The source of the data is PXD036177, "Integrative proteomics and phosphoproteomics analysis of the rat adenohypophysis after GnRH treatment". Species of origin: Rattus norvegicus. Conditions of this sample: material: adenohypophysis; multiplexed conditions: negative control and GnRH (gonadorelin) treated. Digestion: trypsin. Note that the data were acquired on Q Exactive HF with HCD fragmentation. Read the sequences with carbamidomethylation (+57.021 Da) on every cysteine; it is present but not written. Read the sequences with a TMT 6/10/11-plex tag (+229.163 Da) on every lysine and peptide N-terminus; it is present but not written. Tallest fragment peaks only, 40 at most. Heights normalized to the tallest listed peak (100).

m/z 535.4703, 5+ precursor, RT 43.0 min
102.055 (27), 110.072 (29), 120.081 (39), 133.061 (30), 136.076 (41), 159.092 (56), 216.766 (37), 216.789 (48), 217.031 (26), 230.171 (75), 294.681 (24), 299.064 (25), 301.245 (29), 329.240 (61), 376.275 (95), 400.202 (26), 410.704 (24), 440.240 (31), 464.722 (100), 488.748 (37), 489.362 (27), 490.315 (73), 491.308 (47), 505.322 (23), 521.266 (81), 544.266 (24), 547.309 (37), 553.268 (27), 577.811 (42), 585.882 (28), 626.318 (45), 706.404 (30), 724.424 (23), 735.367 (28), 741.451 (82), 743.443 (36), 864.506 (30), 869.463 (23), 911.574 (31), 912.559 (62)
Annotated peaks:
- y3 +HQR, 440.240
- y4 +W, 626.318
- y6^2 +GH, 410.704
- y8^2 +GV, 488.748
- y9^2 +E, 553.268
- b3 +YPG, 547.309
- b5^2 +DH, 400.202
- b6^2 +E, 464.722
- b7^2 +L, 521.266
- b8^2 +L, 577.811
- b10^2 +WE, 735.367
- y9-18^2, 544.266
- immonium E, 102.055
- immonium H, 110.072
- immonium Y, 136.076
- immonium W, 159.092
- tag ion, 230.171
Peptide call: YPGDHELLWEVEGVGHWHQR - 98%
Precursor error: +2.4 ppm | Matched intensity: 44% | Bonds covered: 11 of 19 | Stretches of unproven order: Y1-G3, D4-H5, W9-E10, G13-V14, G15-H16, H18-R20